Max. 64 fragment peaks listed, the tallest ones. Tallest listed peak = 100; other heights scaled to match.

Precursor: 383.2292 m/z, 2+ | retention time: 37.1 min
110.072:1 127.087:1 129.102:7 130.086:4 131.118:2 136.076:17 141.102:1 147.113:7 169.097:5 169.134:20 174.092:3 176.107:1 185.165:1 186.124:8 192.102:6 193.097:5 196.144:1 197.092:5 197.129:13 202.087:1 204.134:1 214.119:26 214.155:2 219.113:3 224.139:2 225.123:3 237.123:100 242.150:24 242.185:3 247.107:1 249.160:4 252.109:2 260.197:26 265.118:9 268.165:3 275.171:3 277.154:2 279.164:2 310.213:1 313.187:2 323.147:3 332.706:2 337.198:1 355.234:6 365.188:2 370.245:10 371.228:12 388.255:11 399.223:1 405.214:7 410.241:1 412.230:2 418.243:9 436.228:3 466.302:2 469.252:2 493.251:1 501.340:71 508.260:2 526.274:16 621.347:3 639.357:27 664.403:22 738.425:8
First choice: TYIQLK (confidence 0.50) or TYLQLK (confidence 0.50)
Precursor neutral mass: 764.444 Da
Fragment assignments (best match):
y1: 147.113
y2: 260.197
y3: 388.255
y4: 501.340
y5: 664.403
y5^2: 332.706
b2: 265.118
y1-H2O: 129.102
y1-NH3: 130.086
y2-H2O: 242.185
y3-H2O: 370.245
y3-NH3: 371.228
b2-H2O: 247.107
a2: 237.123
int(IQ-CO): 214.155
int(IQ): 242.150
int(YI-CO): 249.160
int(YI): 277.154
int(IQL): 355.234
int(YIQ): 405.214
immonium Y: 136.076

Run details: Material from Homo sapiens was analysed. The proteins underwent trypsin digestion. Dissociation method: HCD.